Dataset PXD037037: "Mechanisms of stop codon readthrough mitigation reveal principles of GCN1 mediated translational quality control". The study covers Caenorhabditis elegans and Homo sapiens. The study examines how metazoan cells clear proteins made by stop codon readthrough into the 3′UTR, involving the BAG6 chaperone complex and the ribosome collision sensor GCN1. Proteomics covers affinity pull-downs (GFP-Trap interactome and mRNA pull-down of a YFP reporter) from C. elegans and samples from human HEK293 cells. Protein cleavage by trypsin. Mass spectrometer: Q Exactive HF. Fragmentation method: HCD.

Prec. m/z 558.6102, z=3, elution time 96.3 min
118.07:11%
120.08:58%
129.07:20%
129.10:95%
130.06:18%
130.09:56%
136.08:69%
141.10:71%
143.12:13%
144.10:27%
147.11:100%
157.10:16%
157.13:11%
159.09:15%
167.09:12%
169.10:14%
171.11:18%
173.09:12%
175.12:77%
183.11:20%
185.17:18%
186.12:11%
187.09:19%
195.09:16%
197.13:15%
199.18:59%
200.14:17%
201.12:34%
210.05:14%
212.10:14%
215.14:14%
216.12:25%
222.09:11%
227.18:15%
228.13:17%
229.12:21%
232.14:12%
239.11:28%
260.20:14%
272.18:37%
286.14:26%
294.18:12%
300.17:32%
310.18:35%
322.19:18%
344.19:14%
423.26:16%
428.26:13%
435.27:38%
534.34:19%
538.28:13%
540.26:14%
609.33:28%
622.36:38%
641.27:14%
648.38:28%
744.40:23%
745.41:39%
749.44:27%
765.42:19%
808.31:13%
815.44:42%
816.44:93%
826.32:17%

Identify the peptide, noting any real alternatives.
EEHAETEVTNVIFR
Confidence: very high, 99%

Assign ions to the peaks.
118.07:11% ?
120.08:58% imm(F)
129.07:20% ?
129.10:95% ?
130.06:18% ?
130.09:56% ?
136.08:69% ?
141.10:71% ?
143.12:13% ?
144.10:27% ?
147.11:100% ?
157.10:16% ?
157.13:11% ?
159.09:15% ?
167.09:12% ?
169.10:14% ?
171.11:18% ?
173.09:12% ?
175.12:77% y1
183.11:20% ?
185.17:18% ?
186.12:11% ?
187.09:19% ?
195.09:16% ?
197.13:15% ?
199.18:59% ?
200.14:17% ?
201.12:34% ?
210.05:14% ?
212.10:14% ?
215.14:14% ?
216.12:25% ?
222.09:11% ?
227.18:15% ?
228.13:17% ?
229.12:21% ?
232.14:12% ?
239.11:28% ?
260.20:14% ?
272.18:37% ?
286.14:26% ?
294.18:12% ?
300.17:32% ?
310.18:35% ?
322.19:18% y2
344.19:14% ?
423.26:16% ?
428.26:13% ?
435.27:38% y3
534.34:19% y4
538.28:13% ?
540.26:14% ?
609.33:28% ?
622.36:38% ?
641.27:14% ?
648.38:28% y5
744.40:23% ?
745.41:39% ?
749.44:27% y6
765.42:19% ?
808.31:13% b7-H2O
815.44:42% ?
816.44:93% ?
826.32:17% b7

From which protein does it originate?
ANK_REP_REGION domain-containing protein (CELE_T07C4.3, A0A8S4SL88, Caenorhabditis elegans), residues 388 to 401.

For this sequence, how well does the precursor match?
Taking 558.6092 as the calculated m/z, the error equals +1.9 ppm.

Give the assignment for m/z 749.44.
m/z 749.44 is y6: the last 6 residues (TNVIFR), charge 1+.

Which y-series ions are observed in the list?
y1, y2, y3, y4, y5 and y6.